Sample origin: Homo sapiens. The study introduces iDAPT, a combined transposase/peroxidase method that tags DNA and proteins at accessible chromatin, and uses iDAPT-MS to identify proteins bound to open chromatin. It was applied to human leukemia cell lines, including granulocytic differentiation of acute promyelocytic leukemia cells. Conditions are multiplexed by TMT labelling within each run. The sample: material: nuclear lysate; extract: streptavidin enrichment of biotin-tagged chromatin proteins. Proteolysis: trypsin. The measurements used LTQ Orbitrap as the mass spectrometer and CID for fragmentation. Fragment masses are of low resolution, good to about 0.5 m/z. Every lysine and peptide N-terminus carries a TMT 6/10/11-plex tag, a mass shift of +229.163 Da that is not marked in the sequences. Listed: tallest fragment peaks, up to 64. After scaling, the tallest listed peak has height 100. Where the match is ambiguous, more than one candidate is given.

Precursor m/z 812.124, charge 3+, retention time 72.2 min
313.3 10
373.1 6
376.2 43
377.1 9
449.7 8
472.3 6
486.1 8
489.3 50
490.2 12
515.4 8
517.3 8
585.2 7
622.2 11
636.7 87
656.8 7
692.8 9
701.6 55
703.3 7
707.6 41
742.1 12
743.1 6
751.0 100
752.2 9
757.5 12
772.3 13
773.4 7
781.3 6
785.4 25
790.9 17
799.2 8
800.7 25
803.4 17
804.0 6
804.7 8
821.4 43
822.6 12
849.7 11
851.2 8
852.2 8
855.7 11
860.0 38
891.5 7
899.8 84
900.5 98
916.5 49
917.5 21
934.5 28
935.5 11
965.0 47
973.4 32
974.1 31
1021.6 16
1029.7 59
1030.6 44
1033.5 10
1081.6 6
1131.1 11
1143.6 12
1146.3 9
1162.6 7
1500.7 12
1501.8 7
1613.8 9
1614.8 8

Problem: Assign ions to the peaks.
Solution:
ion	m/z
y(1)	376.2
y(2)	489.3
y(5)	821.4
y(6)	934.5
y(7)	1033.5
y(8)	1162.6
y(10)^2	703.3
b(6)	803.4
b(7)	916.5
b(8)^2	515.4
b(9)	1143.6
b(10)^2	636.7
b(11)^2	701.6
b(12)	1500.7
b(12)^2	751.0
b(13)	1613.8
b(15)^2	899.8
b(16)^2	973.4
y(2)-17	472.3
b(6)-18	785.4
b(12)-18^2	742.1
b(14)-18^2	855.7
b(11)-18^2 or b(11)-17^2	692.8
b(8) or b(17)^2	1029.7
y(1) iso1	377.1
y(2) iso1	490.2
y(5) iso1	822.6
y(6) iso1	935.5
b(13) iso1	1614.8

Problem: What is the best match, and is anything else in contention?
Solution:
1) SLSNATIINEEVLNAM(+15.99)LK: almost certain

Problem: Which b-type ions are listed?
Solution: b6, b7, b8, b9, b10, b11, b12, b13, b15 and b16.

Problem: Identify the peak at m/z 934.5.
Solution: That's y(6) at m/z 934.5, in other words the last 6 residues (LNAMLK), charge 1+.